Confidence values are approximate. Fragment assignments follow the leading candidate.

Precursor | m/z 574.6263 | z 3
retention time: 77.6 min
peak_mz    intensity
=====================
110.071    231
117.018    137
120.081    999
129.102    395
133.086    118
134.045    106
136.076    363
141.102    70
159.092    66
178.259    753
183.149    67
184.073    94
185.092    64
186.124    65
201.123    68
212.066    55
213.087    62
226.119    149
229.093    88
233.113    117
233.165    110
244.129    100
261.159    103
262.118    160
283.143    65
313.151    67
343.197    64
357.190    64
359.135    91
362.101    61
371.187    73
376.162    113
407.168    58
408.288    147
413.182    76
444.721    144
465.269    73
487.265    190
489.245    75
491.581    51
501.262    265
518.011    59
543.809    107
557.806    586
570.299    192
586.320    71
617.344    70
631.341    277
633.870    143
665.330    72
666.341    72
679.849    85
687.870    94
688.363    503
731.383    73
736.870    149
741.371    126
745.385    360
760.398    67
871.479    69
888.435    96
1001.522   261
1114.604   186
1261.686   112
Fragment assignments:
134.05	y_1
233.11	y_2
244.13	b_2
343.20	b_3
741.37	b_6
371.19	b_6^2
888.44	b_7
444.72	b_7^2
1001.52	b_8
501.26	b_8^2
1114.60	b_9
557.81	b_9^2
631.34	b_10^2
688.36	b_11^2
745.39	b_12^2
226.12	b_2-H2O
679.85	b_11-NH3^2
736.87	b_12-NH3^2
229.09	int(NN)
233.17	int(FI-CO)
261.16	int(FI)
262.12	int(NF)
376.16	int(FNN)
489.25	int(LFNN)
110.07	immonium H
120.08	immonium F
Best candidate: DKVNFHFILFNNVD
Probability correct: 99%
Modifications: none; Monoisotopic mass: 1720.8573 Da; Precursor mass error: -0.1 ppm; Cleavages seen: 10 of 13; Source protein: Ubiquitin carboxyl-terminal hydrolase isozyme L1 (UCHL1, P09936); Species: Homo sapiens; Neutral mass: 1720.857 Da; Order not shown by the fragments: D1-K2, N4-H6

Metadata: The biological source of the sample is Homo sapiens. Experimental condition: material: brain tumor tissue; clinical group: medulloblastoma; extract: HLA class II immunoprecipitation (Tü39 and L243). Digestion enzyme: none used. The instrument was Orbitrap Fusion Lumos, and the fragmentation method was HCD.